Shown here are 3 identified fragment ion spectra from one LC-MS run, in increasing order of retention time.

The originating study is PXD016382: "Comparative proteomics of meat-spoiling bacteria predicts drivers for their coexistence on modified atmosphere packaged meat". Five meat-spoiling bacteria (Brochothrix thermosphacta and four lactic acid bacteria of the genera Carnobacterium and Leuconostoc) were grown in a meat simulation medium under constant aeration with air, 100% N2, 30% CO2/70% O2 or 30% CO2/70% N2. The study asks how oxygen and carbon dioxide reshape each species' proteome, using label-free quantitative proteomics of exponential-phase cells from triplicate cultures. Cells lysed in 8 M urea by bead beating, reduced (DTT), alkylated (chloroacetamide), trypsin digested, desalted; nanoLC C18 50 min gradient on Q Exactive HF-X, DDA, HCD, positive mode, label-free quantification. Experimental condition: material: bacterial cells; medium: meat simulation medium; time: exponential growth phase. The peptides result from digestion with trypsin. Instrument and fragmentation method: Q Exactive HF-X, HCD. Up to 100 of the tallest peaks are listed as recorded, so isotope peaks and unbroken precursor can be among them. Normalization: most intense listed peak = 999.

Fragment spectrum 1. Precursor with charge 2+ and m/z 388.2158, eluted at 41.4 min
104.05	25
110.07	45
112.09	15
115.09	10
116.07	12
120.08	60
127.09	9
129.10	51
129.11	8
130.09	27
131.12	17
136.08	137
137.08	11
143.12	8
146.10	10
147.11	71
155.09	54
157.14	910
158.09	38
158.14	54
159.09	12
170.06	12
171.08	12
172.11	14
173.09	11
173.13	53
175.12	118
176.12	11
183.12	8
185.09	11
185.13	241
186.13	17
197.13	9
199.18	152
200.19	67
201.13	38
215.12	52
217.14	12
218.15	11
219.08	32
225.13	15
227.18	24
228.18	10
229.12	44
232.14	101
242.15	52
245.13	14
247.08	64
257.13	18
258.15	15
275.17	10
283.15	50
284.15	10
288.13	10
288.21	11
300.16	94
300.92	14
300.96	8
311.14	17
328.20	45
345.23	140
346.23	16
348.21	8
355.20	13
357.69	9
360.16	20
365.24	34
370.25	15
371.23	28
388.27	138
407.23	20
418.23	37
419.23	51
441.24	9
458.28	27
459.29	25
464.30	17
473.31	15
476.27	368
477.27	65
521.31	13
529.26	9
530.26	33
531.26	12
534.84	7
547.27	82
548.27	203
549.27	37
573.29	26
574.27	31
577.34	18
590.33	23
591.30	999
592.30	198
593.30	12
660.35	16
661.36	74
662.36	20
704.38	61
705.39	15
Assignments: 175.12 y1 +R, 232.14 y2 +G, 345.23 y3 +L, 476.27 y4 +M, 591.30 y5 +D, 704.38 y6 +L, 185.13 b2 +AL, 300.16 b3 +D, 158.09 y1-NH3, 215.12 y2-NH3, 328.20 y3-NH3, 573.29 y5-H2O, 574.27 y5-NH3, 157.14 a2, 201.13 internal LD-CO, 217.14 internal ML-CO, 219.08 internal DM-CO, 229.12 internal LD, 245.13 internal ML, 247.08 internal DM, 360.16 internal LDM, 104.05 immonium M, 112.09 immonium R-NH3, 129.11 immonium R, 158.14 a2 isotope, 176.12 y1 isotope, 186.13 b2 isotope, 346.23 y3 isotope, 477.27 y4 isotope, 592.30 y5 isotope, 705.39 y6 isotope
Possible sequences:
  ALDMLGR | 99%

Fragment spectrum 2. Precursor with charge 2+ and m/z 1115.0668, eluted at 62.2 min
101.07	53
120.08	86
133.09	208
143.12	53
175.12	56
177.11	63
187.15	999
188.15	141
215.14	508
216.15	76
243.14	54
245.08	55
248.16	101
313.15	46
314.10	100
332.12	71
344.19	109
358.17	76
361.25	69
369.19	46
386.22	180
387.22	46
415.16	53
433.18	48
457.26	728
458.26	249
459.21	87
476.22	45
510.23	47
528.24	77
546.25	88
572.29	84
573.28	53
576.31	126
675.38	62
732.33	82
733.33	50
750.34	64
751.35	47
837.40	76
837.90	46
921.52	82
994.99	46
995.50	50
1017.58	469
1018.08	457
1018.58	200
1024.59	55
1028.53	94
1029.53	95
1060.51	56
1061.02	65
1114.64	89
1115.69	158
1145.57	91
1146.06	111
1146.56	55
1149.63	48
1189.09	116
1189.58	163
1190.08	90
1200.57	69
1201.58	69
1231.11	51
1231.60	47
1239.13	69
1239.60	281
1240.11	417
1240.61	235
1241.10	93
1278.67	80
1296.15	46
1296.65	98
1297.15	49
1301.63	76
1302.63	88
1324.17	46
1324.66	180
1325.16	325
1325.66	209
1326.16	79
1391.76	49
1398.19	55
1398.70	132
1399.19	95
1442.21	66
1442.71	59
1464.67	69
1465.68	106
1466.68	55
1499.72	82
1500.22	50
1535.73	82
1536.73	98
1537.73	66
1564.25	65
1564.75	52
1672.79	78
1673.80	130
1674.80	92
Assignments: 248.16 y2 +TK, 576.31 y5 +AEQ, 675.38 y6 +V, 921.52 y8 +FV, 1149.63 y10 +EV, 1278.67 y11 +E, 1391.76 y12 +L, 313.15 b4-H2O, 476.22 b5-H2O, 1536.73 b14-H2O, 101.07 immonium Q, 120.08 immonium F, 1537.73 b14-H2O isotope
Possible sequences:
  SAATYESQLEEVFVVAEQTK | 90%
Probably co-isolated: TLEDSFGITSGLMTTIHAYTGDQNTLDAPNR (3+, m/z 1113.88): 175.12 y1, 215.14 b2, 344.19 b3, 386.22 y3, 457.26 y4, 546.25 b5, 572.29 y5, 750.34 b7, 1028.53 y9, 1200.57 y11, 1301.63 y12, 1535.73 y14, 1672.79 y15

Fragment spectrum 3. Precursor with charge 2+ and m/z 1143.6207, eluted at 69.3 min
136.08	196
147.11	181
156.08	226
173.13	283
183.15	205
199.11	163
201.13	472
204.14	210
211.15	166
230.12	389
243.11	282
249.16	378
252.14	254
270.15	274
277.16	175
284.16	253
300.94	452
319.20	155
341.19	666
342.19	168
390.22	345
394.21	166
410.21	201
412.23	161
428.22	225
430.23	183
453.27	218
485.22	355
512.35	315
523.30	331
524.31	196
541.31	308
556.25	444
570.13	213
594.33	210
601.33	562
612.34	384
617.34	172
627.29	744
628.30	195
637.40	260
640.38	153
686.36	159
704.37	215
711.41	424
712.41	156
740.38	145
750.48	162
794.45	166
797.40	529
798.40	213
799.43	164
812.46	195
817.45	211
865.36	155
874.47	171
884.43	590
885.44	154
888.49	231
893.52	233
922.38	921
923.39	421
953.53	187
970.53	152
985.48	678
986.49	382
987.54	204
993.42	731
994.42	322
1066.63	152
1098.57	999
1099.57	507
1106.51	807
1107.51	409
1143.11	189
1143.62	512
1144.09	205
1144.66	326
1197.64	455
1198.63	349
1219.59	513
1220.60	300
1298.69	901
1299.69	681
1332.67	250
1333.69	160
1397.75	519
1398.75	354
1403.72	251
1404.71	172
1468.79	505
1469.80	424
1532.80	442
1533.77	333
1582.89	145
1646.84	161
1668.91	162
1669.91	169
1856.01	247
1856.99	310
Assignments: 147.11 y1 +K, 204.14 y2 +G, 390.22 y3 +W, 865.36 y7, 922.38 y8 +G, 993.42 y9 +A, 1106.51 y10 +L, 1219.59 y11 +I, 1332.67 y12 +L, 1403.72 y13 +A, 201.13 b2 +VT, 430.23 b4 +TQ, 640.38 b6 +PI, 953.53 b9 +LEA, 1066.63 b10 +L, 284.16 b3-H2O, 412.23 b4-H2O, 173.13 a2, 1143.11 parent++, 428.22 internal TTQP, 453.27 internal PILE, 637.40 internal PILEAL, 923.39 y8 isotope, 994.42 y9 isotope, 1107.51 y10 isotope, 1220.60 y11 isotope, 1404.71 y13 isotope
Possible sequences:
  VTTQPILEALILAGAC[+57.0215]DEWGK as its M+1 isotope | 90%